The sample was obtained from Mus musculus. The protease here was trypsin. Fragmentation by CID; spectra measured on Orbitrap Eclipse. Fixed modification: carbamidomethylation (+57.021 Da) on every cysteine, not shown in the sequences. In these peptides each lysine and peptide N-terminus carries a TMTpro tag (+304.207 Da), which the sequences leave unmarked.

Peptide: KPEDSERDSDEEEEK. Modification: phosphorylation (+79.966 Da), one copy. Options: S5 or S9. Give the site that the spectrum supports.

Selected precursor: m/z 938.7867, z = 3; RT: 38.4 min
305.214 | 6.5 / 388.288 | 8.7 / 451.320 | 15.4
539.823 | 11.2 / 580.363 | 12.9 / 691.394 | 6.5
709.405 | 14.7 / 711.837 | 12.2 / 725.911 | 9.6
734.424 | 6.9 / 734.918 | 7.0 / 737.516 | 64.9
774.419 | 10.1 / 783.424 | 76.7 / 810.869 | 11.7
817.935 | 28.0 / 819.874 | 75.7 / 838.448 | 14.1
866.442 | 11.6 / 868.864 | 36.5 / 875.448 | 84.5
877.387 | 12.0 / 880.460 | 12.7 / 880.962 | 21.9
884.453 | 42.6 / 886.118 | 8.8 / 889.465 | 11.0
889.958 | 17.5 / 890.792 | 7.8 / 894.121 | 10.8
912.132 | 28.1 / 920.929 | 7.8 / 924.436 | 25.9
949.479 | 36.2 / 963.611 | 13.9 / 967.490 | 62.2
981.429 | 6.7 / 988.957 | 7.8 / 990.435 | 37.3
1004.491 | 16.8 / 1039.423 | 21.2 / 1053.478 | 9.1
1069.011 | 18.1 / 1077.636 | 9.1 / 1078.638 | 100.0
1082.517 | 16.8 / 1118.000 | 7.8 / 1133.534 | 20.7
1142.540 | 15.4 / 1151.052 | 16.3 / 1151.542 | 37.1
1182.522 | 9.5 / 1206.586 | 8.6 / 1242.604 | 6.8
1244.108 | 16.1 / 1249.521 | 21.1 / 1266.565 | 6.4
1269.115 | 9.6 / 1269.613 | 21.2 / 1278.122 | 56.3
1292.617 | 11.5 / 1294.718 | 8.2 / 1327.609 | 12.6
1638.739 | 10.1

S9 is the site: KPEDSERDS[Phospho]DEEEEK. A modification at S9 accounts for b7++ at 725.911, b8++ at 783.424 and y7+ at 1249.521, whereas one at S5 does not.

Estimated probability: 0.99
Identified fragments: [(451.320, "y1+"), (580.363, "y2+"), (709.405, "y3+"), (838.448, "y4+"), (967.490, "y5+"), (1082.517, "y6+"), (1249.521, "y7+"), (868.864, "y11++"), (1039.423, "y14++"), (737.516, "b1+"), (963.611, "b3+"), (1078.638, "b4+"), (539.823, "b4++"), (1294.718, "b6+"), (725.911, "b7++"), (783.424, "b8++"), (924.436, "b10++"), (988.957, "b11++"), (1053.478, "b12++"), (1118.000, "b13++"), (1182.522, "b14++"), (691.394, "y3-H2O+"), (949.479, "y5-H2O+"), (1151.542, "y7-H3PO4+"), (1266.565, "y8-H3PO4+"), (711.837, "y9-H3PO4++"), (1638.739, "y11-H3PO4+"), (819.874, "y11-H3PO4++"), (877.387, "y12-H3PO4++"), (990.435, "y14-H3PO4++"), (774.419, "b8-H2O++"), (817.935, "b9-H3PO4++"), (875.448, "b10-H3PO4++"), (1004.491, "b12-H3PO4++"), (1069.011, "b13-H3PO4++"), (1133.534, "b14-H3PO4++"), (305.214, "tag ion")]